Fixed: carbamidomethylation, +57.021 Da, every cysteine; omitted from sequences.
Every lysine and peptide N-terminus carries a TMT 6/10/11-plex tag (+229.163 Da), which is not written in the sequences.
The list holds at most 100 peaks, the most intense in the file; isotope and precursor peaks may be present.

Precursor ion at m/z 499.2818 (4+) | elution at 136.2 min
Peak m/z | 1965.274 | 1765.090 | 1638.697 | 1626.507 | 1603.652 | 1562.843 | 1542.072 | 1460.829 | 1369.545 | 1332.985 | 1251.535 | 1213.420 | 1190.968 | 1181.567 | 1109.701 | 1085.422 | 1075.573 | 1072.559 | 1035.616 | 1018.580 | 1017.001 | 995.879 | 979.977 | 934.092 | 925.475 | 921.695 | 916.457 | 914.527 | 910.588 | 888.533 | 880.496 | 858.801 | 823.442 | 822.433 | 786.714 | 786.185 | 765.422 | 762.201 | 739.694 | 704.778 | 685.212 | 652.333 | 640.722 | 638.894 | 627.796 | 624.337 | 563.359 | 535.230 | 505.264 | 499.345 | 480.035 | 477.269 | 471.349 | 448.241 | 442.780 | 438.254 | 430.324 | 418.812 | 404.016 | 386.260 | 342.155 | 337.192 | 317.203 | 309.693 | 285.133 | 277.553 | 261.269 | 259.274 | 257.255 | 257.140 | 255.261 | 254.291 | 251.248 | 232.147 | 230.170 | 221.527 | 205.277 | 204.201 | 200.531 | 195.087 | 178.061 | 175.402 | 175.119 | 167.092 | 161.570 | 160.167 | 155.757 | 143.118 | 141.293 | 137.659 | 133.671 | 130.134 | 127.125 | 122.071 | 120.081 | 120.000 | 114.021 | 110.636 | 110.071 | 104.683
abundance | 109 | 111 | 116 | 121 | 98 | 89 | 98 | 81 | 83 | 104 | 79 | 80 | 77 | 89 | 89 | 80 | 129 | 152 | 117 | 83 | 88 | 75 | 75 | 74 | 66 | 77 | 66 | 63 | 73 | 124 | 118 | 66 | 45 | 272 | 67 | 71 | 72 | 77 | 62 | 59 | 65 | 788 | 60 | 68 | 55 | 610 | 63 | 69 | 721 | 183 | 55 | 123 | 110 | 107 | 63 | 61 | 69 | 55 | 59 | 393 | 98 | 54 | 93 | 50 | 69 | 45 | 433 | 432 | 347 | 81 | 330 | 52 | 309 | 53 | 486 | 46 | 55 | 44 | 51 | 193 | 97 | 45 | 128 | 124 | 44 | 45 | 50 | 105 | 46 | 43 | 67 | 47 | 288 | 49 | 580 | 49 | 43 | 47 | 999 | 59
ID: SMGFIGHFLDQKR [near certain]
Modifications: only the fixed ones
Formula: C85[13C]8H146N22[15N]2O22S
Calculated monoisotopic mass: 1993.0973 Da
Backbone bonds with an ion: 9 of 12
Neutral mass: 1993.098 Da
Labelled peaks: 110.071 (immonium H) | 120.081 (immonium F) | 127.125 (reporter) | 130.134 (reporter) | 175.119 (y1+) | 230.170 (tag ion) | 317.203 (b1+) | 342.155 (GHF internal) | 448.241 (b2+) | 477.269 (a3+) | 505.264 (b3+) | 624.337 (a4+) | 652.333 (b4+) | 765.422 (b5+) | 822.433 (b6+) | 823.442 (b6+ isotope) | 888.533 (y5+) | 1018.580 (y6-NH3+) | 1035.616 (y6+)

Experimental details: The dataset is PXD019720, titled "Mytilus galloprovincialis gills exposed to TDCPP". The sample analysed here came from Mytilus galloprovincialis. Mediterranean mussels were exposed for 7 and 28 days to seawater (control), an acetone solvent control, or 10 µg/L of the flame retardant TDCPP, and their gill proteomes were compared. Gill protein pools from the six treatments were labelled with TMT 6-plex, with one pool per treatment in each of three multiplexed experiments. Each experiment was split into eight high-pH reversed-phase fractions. The protein sample was treated with trypsin for digestion. The instrument in this experiment was LTQ Orbitrap Elite.